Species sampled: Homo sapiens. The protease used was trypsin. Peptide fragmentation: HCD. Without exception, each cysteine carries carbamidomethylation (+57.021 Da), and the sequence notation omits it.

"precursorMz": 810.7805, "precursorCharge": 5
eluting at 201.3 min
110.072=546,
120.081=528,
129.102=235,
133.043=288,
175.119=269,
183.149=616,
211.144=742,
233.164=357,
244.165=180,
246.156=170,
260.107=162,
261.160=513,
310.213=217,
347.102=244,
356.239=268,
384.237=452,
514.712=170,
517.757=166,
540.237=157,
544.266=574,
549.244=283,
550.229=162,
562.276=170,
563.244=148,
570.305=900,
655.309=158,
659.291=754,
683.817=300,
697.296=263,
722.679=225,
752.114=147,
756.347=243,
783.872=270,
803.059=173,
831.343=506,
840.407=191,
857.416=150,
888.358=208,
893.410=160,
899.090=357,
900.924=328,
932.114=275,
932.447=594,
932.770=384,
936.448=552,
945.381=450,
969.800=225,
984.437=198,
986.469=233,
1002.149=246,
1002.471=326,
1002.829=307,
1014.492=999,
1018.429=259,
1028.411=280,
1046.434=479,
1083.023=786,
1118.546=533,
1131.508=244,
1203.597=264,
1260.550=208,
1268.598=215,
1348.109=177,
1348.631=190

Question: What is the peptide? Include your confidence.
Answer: RGGICN[+0.9840]GDGGTPLVCEGLAHGVASFSLGPCGRGPDFFTR 99%

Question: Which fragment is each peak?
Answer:
m/z 110.072: imm(H)
m/z 120.081: imm(F)
m/z 133.043: imm(C(cam))
m/z 175.119: y1+
m/z 183.149: PL-CO internal
m/z 211.144: PL internal
m/z 260.107: VC internal
m/z 310.213: PLV internal
m/z 347.102: CEG internal
m/z 356.239: a4+
m/z 384.237: b4+
m/z 514.712: b11-H2O++
m/z 517.757: y9-H2O++
m/z 544.266: b5+
m/z 563.244: b12-H2O++
m/z 570.305: y4+
m/z 655.309: y11++
m/z 659.291: b6+
m/z 683.817: y12++
m/z 783.872: y14++
m/z 831.343: b8+
m/z 857.416: y15++
m/z 888.358: b9+
m/z 899.090: y25+++
m/z 900.924: y16++
m/z 932.114: y26+++
m/z 932.447: y26+++ isotope
m/z 936.448: y17++
m/z 945.381: b10+
m/z 969.800: y27+++
m/z 1002.149: y28+++
m/z 1014.492: y19++
m/z 1028.411: b11-H2O+
m/z 1046.434: b11+
m/z 1083.023: y20++
m/z 1118.546: y21++
m/z 1203.597: y23++
m/z 1348.109: y25++
m/z 1348.631: y12-H2O+

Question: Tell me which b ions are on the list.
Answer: b4, b5, b6, b8, b9, b10 and b11.